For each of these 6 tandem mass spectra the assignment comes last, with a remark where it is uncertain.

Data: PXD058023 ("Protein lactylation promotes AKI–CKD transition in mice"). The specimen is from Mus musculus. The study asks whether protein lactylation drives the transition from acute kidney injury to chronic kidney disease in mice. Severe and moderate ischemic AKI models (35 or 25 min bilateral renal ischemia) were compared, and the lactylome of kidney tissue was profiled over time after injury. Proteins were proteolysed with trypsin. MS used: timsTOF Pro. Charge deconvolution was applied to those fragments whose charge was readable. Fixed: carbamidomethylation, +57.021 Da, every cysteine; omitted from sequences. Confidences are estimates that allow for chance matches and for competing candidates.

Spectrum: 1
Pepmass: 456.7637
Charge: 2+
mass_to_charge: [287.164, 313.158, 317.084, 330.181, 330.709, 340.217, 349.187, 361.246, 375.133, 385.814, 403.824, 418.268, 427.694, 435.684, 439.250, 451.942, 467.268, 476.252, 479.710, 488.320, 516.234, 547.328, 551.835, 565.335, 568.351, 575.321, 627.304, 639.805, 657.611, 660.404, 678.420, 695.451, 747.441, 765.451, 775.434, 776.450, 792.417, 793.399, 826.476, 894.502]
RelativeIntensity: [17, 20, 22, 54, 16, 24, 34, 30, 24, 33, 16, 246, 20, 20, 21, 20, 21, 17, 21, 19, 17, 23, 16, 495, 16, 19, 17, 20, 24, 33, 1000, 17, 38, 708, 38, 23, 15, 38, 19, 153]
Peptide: FSLFGK[hydroxyisobutyryl]K (0.80); FSLFGKK[hydroxyisobutyryl] (0.10)
Positional isomers that this scan does not fully resolve.
Annotation under the best match: 678.420 y5, 765.451 y6, 565.335 y4, 418.268 y3, 330.181 b3-H2O, 747.441 y6-H2O, 361.246 y2, 547.328 y4-H2O

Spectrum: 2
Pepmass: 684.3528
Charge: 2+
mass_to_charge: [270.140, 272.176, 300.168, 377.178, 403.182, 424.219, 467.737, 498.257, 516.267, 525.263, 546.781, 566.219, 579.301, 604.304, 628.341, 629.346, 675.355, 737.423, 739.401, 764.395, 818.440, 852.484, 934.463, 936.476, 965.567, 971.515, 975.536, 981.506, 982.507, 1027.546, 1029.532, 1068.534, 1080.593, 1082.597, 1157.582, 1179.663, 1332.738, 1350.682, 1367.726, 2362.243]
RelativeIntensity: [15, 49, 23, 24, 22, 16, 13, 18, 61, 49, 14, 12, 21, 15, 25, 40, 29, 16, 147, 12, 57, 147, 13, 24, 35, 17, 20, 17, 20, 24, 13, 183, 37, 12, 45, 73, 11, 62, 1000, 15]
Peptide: WISYK[hydroxyisobutyryl]QVSDR (0.90)
Explained intensity: 18%; Order not shown by the fragments: W1-I2, Q6-V7, S8-R10
Annotation: 1068.534 y8, 818.440 y6, 272.176 a2, 675.355 precursor-H2O(2+), 377.178 y3, 300.168 b2, 982.507 y7 isotope, 981.506 y7, 604.304 y5, 764.395 b5

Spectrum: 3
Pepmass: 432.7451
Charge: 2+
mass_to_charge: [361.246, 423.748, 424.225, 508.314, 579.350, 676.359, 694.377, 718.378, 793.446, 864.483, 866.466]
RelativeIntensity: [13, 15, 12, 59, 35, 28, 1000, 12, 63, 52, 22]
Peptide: AVDAFK[hydroxyisobutyryl]K (0.90)
Explained intensity: 94%; Order not shown by the fragments: none
Annotation: 694.377 y5, 793.446 y6, 508.314 y3, 864.483 precursor, 579.350 y4, 361.246 y2, 718.378 b6

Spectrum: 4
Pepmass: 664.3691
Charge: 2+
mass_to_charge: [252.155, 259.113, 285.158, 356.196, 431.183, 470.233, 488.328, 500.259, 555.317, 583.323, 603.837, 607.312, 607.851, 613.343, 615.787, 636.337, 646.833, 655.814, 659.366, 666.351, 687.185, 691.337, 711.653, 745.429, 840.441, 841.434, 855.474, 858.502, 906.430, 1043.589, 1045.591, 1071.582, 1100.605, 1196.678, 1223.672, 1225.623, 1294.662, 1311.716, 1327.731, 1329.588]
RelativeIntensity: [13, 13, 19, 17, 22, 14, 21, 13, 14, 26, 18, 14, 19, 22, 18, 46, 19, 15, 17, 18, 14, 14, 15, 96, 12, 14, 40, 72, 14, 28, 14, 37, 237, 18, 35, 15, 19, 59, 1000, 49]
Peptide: NIGGQIQEK[hydroxyisobutyryl]VR (0.90)
Explained intensity: 71%; Order not shown by the fragments: N1-I2, G4-Q5, Q7-E8, K9-R11
Annotation: 1327.731 precursor, 1100.605 y9, 745.429 y5, 858.502 y6, 1043.589 y8, 583.323 b6, 488.328 y3, 285.158 b3, 1196.678 y10-NH3, 356.196 int. IGGQ, 470.233 b5

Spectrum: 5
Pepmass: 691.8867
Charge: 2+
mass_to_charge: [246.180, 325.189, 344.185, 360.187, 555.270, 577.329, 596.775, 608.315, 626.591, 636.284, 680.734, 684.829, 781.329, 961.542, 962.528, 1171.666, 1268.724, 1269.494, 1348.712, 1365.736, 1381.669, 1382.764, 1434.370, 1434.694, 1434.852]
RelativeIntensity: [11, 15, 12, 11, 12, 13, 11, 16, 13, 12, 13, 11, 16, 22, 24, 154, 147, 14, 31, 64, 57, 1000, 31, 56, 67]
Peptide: NPPINTK[hydroxyisobutyryl]SQAVK (0.35); none of these (0.65)
Annotation: 1382.764 precursor, 1171.666 y10, 1268.724 y11, 961.542 y8, 577.329 y10-H2O(2+), 246.180 y2

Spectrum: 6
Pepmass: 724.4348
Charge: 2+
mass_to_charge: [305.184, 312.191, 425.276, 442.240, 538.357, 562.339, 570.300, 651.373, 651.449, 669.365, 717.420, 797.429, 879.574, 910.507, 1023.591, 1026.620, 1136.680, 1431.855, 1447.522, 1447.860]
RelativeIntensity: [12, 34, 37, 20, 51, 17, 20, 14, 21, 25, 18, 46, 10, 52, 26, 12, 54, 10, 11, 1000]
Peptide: K[hydroxyisobutyryl]PLIIYKNGTSK (0.40); none of these (0.60)
Annotation: 1447.860 precursor, 1136.680 y10, 910.507 y8, 538.357 b4, 797.429 y7, 425.276 b3, 312.191 b2, 1023.591 y9, 651.449 b5, 651.373 b11(2+)